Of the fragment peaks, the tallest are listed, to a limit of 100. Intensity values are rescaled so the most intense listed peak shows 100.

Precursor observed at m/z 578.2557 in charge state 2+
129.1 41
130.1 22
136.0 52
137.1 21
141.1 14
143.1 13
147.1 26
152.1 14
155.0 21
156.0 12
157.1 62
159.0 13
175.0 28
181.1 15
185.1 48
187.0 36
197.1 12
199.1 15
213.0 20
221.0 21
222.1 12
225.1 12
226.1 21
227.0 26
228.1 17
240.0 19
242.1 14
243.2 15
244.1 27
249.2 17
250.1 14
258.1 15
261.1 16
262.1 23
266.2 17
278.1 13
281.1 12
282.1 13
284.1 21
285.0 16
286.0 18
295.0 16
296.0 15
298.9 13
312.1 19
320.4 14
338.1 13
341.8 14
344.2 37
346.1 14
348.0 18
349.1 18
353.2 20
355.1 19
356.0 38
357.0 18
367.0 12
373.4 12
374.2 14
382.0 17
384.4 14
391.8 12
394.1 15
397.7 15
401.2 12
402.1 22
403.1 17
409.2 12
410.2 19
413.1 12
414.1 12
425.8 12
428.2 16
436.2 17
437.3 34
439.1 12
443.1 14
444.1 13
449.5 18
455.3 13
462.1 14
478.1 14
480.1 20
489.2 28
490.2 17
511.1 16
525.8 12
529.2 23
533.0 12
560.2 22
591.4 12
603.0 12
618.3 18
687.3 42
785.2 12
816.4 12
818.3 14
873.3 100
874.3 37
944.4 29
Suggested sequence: LAGES[+79.9663]ESNLR
Certainty: very high, 98%
Could also be: n/a
Precursor mass error: -0.0 ppm; Explained intensity: 26%; Bond coverage: 7 of 9; From protein: Transitional endoplasmic reticulum ATPase (Vcp, Q01853); Species: Mus musculus; Precursor neutral mass: 1154.497 Da; Residues whose order the peaks leave open: L1-A2, N8-L9
Peak annotations: 175.0 = y1; 402.1 = y3; 489.2 = y4; 618.3 = y5; 785.2 = y6; 185.1 = b2; 242.1 = b3; 687.3 = y6-98; 344.2 = y6-98^2+; 816.4 = y7-98; 873.3 = y8-98; 437.3 = y8-98^2+; 944.4 = y9-98; 157.1 = a2; 874.3 = y8-98 iso1

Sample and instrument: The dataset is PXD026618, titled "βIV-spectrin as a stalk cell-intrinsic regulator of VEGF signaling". Taxonomy: Mus musculus. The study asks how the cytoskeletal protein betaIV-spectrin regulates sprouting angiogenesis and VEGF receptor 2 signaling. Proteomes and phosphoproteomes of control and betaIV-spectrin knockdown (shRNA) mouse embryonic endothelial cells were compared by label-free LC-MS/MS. Recorded for this sample: material: endothelial cells; extract: phosphopeptide enrichment, TiO2. Spectra were acquired on Orbitrap Fusion Lumos. The fragment scans are low resolution (about ±0.5 m/z).